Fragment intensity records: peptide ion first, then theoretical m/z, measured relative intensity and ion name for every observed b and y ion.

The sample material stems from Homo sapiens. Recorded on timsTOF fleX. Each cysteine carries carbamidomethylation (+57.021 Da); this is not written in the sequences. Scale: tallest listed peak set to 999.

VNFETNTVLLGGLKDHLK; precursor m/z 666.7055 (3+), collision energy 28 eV
704.420 975 y13^2
754.943 999 y14^2
819.465 792 y15^2
892.999 792 y16^2
950.020 475 y17^2

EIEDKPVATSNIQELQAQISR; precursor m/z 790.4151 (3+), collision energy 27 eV
375.235 486 y3
503.294 412 y4
536.791 999 y9^2
574.331 351 y5
702.389 324 y6
713.365 857 b13^2
815.473 122 y7
834.428 486 b15^2
933.976 378 b17^2
944.516 472 y8
999.534 358 y18^2
1072.575 364 y9
1184.579 67 b11

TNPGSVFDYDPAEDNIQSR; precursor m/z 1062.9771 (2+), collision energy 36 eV
390.210 658 y3
556.273 729 b6
617.337 306 y5
703.341 999 b7
818.368 729 b8
861.406 118 y7
981.431 235 b9
1029.496 646 y9
1307.586 106 y11
1569.682 588 y13

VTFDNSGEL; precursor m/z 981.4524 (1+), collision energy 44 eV
519.241 839 y5
577.262 629 b5
634.268 654 y6
664.294 308 b6
721.315 419 b7
781.336 999 y7
850.358 469 b8
882.384 234 y8

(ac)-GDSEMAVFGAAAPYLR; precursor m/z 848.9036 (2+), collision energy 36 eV
288.203 197 y2
302.098 120 b3
431.141 462 b4
451.266 8 y3
548.319 948 y4
562.181 593 b5
619.356 478 y5
633.218 999 b6
690.393 474 y6
732.287 876 b7
761.430 240 y7
818.452 681 y8
879.355 310 b8
936.377 71 b9
965.520 611 y9
1007.414 227 b10
1064.589 161 y10
1078.451 77 b11
1135.626 122 y11
1149.488 46 b12
1266.666 63 y12

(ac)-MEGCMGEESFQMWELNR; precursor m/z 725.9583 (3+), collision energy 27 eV
303.101 374 b2
359.188 573 y5^2
360.122 701 b3
402.246 374 y3
488.737 999 y7^2
520.153 269 b4
531.289 549 y4
605.787 532 y9^2
651.194 362 b5
708.215 117 b6
717.368 456 y5
763.341 502 y12^2
828.861 549 y13^2
837.258 713 b7
848.408 58 y6
908.876 298 y14^2
937.387 403 y15^2
976.467 298 y7
1001.908 134 y16^2
1053.332 240 b9
1123.535 251 y8
1200.401 164 b10
1328.459 263 b11
1459.500 53 b12
1525.674 520 y12

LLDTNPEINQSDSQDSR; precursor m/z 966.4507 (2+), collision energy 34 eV
342.202 914 b3
557.293 719 b5
592.269 719 y5
707.295 707 y6
794.328 914 y7
922.386 475 y8
1036.429 634 y9
1278.556 402 y11
1340.633 999 b12
1590.699 889 y14

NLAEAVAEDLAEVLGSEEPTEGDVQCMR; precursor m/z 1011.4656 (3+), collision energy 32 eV
428.214 188 b4
466.190 653 y3
497.708 772 y8^2
499.251 643 b5
594.249 791 y4
596.758 672 y10^2
598.320 762 b6
661.279 504 y11^2
669.357 752 b7
725.800 999 y12^2
769.317 99 y13^2
797.827 653 y14^2
798.399 416 b8
808.344 208 y6
854.369 871 y15^2
865.365 465 y7
913.426 435 b9
1026.510 218 b10
1192.509 247 y10
1226.590 396 b12
1321.551 594 y11
1325.658 564 b13
1403.131 178 y26^2
1438.742 208 b14
1495.764 188 b15

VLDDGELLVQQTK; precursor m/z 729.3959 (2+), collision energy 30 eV
213.160 166 b2
248.160 225 y2
328.187 320 b3
376.219 396 y3
443.214 630 b4
500.235 185 b5
504.278 405 y4
603.346 999 y5
629.278 333 b6
716.430 513 y6
742.362 544 b7
829.514 338 y7
855.446 423 b8
954.514 437 b9
958.557 274 y8
1015.578 216 y9
1082.573 306 b10
1130.605 85 y10
1210.631 99 b11
1245.632 261 y11
1311.679 166 b12
1358.716 252 y12